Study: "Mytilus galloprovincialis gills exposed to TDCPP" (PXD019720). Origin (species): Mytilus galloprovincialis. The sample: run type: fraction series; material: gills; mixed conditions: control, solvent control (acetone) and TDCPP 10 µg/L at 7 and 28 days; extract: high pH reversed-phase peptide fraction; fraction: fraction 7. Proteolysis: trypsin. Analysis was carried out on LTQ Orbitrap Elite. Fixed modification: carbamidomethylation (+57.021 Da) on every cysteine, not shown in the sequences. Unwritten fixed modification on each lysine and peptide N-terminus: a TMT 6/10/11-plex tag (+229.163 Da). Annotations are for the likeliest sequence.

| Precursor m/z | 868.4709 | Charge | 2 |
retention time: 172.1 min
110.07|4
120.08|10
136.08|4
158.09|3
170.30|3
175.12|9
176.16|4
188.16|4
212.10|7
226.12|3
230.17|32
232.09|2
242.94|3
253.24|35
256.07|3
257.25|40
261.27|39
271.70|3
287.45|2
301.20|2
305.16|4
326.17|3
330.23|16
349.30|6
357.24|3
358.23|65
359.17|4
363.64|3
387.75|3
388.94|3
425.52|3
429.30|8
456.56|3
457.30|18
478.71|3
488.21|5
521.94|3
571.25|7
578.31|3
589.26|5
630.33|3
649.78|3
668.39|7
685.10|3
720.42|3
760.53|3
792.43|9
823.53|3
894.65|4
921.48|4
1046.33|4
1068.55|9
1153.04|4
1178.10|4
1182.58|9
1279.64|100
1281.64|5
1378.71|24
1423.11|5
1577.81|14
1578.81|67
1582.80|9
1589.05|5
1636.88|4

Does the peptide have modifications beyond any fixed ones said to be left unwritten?
No reportable modification.

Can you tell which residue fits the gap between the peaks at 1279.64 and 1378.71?
The spacing of 99.07 matches valine (V), whose residue mass is 99.07.

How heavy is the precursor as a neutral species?
The neutral mass is 1734.927 Da, from (m/z − 1.00728) × 2.

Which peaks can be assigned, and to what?
y1 +R at 175.12 | y5 at 578.31 | y7 +TL at 792.43 | y8 +E at 921.48 | y9 +F at 1068.55 | y10 +N at 1182.58 | y11 +P at 1279.64 | y12 +V at 1378.71 | b1 +Q at 358.23 | b2 +V at 457.30 | b4 +PN at 668.39 | y1-NH3 at 158.09 | y2-NH3 at 305.16 | a1 at 330.23 | a2 at 429.30 | PN internal at 212.10 | PNF internal at 359.17 | PNFE internal at 488.21 | PNFET internal at 589.26 | imm(F) at 120.08 | tag ion at 230.17

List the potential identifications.
QVPNFETLAANFR
Match confidence: 99%
Alternative assignments: none found

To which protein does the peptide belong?
Calcium-transporting ATPase (MGAL_10B079547, A0A8B6CYD5), residues 216 to 228.

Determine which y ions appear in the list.
y1, y5, y7, y8, y9, y10, y11 and y12.

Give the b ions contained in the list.
b1, b2 and b4.

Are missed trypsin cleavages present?
There are none.